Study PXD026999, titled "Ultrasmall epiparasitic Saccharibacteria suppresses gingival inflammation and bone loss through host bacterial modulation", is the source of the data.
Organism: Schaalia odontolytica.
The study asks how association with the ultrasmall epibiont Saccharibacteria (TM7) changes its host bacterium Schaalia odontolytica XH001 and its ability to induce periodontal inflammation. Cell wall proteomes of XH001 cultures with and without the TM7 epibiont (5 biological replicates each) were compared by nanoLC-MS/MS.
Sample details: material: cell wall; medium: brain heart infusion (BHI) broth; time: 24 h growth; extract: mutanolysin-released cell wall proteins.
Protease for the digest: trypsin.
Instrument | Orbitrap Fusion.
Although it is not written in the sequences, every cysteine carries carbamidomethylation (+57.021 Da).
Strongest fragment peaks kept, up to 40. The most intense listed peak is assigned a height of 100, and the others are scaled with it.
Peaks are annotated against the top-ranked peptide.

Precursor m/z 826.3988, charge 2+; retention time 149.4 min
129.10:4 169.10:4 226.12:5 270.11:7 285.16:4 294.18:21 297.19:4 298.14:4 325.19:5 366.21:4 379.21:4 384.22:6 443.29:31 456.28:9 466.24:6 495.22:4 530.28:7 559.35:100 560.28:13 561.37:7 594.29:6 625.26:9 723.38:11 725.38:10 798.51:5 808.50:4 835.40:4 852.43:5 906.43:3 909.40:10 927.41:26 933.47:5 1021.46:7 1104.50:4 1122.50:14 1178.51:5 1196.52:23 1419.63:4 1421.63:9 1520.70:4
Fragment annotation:
m/z 456.28: y5
m/z 725.38: y8 +PGD
m/z 466.24: b5
m/z 927.41: b10
m/z 1196.52: b13 +PGD
m/z 1421.63: b16 +PAG
m/z 1520.70: b17 +V
m/z 909.40: b10-H2O
m/z 1178.51: b13-H2O
m/z 226.12: internal PAG
m/z 270.11: internal PGD
m/z 325.19: internal PAGV
m/z 495.22: internal PGDPAG
Leading candidate: GATHVSGSTEPGDPAGVL [probable, 90%]
Chemical formula: C69H110N20O27; Calculated mass: 1650.7849 Da; Backbone bonds with an ion: 5 of 17; Observed mass: 1650.783 Da; Termini: one end was not made by the enzyme; Order not shown by the fragments: G1-V5, S6-E10, P11-D13, P14-G16